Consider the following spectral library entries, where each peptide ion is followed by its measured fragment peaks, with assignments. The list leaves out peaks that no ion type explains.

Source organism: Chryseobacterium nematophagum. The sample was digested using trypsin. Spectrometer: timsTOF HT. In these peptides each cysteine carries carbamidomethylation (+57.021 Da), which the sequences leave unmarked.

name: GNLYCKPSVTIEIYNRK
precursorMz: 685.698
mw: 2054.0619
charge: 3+
peak_mz: [417.259, 468.269, 560.776, 580.322, 673.330, 693.404, 805.423, 822.448, 920.435, 935.533, 942.509, 1036.580, 1102.527, 1120.549, 1319.736, 1447.820, 1607.851, 1770.925, 1884.011]
relInt: [12, 12, 8, 47, 10, 81, 12, 100, 9, 59, 13, 42, 23, 12, 77, 30, 56, 66, 26]
ann: ["y3", "y7++", "b10++", "y4", "b12-NH3++", "y5", "y6-NH3", "y6", "b8", "y7", "y15++", "y8", "b10-H2O", "b10", "y11", "y12", "y13", "y14", "y15"]
Confidence: very high

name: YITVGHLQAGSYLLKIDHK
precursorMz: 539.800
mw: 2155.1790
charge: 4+
peak_mz: [277.156, 494.275, 512.285, 587.333, 593.670, 622.858, 640.379, 665.052, 753.459, 840.465, 866.544, 1127.586, 1244.700, 1372.755, 1467.817, 1485.845, 1661.905, 1679.925, 1880.045, 1975.112]
relInt: [5, 7, 12, 6, 7, 9, 7, 8, 11, 6, 5, 9, 6, 14, 6, 20, 20, 26, 100, 15]
ann: ["b2", "y4-H2O", "y4", "y10++", "y16+++", "y11++", "y5", "y18+++", "y6", "y15++", "y7", "b11", "y11", "y12", "y13-H2O", "y13", "y15-H2O", "y15", "y17", "y18-H2O"]
Confidence: very high

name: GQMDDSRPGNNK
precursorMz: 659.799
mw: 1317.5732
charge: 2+
peak_mz: [432.162, 529.273, 631.282, 650.785, 651.282, 651.782, 755.377, 772.401, 790.318, 869.413, 887.427, 984.435, 1002.463, 1116.476, 1133.503, 1318.580]
relInt: [1, 4, 1, 2, 6, 8, 1, 4, 7, 2, 5, 2, 12, 2, 17, 100]
ann: ["b4", "y5", "y11++", "p-H2O++", "p-NH3++", "p-NH3++ 13C", "y7-NH3", "y7", "b7", "y8-H2O", "y8", "y9-H2O", "y9", "y10-NH3", "y10", "p"]
Confidence: very high